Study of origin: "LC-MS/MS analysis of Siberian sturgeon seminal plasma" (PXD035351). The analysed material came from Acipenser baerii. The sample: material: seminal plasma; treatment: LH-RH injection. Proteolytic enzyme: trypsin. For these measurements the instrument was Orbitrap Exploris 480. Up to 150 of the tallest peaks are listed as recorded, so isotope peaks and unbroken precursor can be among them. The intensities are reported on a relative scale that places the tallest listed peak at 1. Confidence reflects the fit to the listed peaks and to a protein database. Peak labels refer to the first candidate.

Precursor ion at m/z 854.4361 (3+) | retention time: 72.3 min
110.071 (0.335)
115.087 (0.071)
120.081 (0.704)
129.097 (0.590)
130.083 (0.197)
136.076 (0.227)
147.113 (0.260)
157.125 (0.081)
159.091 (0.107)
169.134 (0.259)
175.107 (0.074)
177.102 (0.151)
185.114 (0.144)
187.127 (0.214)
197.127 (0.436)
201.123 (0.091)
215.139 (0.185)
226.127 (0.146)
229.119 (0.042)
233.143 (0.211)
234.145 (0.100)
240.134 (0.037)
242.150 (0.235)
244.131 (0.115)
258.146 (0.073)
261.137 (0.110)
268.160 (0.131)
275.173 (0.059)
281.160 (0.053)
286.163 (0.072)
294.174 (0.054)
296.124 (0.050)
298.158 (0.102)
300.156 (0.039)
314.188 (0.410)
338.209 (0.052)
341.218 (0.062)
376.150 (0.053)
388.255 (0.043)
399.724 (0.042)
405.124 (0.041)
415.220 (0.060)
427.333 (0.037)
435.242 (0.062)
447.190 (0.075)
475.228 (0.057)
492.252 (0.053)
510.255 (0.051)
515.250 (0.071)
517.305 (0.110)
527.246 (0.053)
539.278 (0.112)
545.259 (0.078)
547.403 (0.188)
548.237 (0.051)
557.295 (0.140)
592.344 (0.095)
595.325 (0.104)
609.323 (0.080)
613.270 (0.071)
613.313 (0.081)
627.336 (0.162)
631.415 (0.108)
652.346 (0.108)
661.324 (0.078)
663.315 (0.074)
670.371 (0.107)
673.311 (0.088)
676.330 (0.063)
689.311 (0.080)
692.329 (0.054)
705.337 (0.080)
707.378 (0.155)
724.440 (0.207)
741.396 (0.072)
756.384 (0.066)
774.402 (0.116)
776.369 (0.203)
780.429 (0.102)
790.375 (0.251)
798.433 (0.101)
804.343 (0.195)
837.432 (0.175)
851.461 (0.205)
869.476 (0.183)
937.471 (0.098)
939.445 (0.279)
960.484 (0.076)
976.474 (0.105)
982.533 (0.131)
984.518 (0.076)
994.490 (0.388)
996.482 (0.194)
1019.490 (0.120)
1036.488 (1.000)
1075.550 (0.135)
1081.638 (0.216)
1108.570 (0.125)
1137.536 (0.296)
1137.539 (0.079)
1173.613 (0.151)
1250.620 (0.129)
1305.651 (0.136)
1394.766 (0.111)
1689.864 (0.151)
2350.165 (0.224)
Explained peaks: y1 +K at 147.113, y6 at 705.337, y7 +A at 776.369, y8 +Y at 939.445, y9 +P at 1036.488, y10 +T at 1137.539, y11 +L at 1250.620, y14 2+ +NSQ at 790.375, b2 +QL at 242.150, b5 +LSD at 557.295, b6 +L at 670.371, b7 +Q at 798.433, b8 +A at 869.476, y17-H2O 2+ at 937.471, y18-NH3 2+ at 994.490, b3-NH3 at 338.209, b5-H2O at 539.278, b7-H2O at 780.429, b8-H2O at 851.461, int(PYADEL) at 689.311, Imm-Y at 136.076
Best candidate: QLLSDLQALNSQLTPYADELNSK
Certainty: confident, 99%
Elemental formula: C111H181N29O40; Calculated mass: 2560.3021 Da; Error: -6.1 ppm; Explained intensity: 28%; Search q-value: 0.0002; Protein match: Apolipoprotein A-IV (apoeb, A0AAD8CTK5); Location: 106-128; Stretches of unproven order: Q1-L2, L3-D5, N10-Q12, D18-S22